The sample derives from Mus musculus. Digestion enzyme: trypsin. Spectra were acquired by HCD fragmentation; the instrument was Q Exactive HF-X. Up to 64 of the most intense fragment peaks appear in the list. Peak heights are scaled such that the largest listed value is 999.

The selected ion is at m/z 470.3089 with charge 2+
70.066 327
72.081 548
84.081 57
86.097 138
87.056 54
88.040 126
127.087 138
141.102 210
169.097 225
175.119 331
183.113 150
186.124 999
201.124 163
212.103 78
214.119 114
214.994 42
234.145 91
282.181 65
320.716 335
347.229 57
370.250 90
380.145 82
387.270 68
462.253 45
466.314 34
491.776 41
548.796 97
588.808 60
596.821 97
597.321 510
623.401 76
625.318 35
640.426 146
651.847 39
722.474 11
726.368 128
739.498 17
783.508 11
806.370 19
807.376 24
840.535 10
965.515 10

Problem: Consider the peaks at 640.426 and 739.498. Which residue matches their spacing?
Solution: Spacing 99.072 -> valine (V), residue mass 99.068.

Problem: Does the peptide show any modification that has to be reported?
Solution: No modification to report.

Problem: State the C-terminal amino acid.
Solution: Arginine (R).

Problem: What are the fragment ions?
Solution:
| m/z | ion |
|---|---|
| 70.066 | Imm-P |
| 72.081 | Imm-V |
| 86.097 | Imm-L/I |
| 175.119 | y1 |
| 183.113 | b2-H2O |
| 201.124 | b2 |
| 282.181 | b3-H2O |
| 320.716 | y5++ |
| 370.250 | y6++ |
| 466.314 | int. PLVR |
| 623.401 | y5-NH3 |
| 640.426 | y5 |
| 722.474 | y6-NH3 |
| 739.498 | y6 |
| 840.535 | y7 |

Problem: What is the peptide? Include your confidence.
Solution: VTVPLVRR (prob. 95%)
Apparently also in the isolation window: NVTYDLSK, charge 2, m/z 470.24; its peaks: b2 214.119, y2 234.145, y3 347.229, y4 462.253, y5 625.318, y6 726.368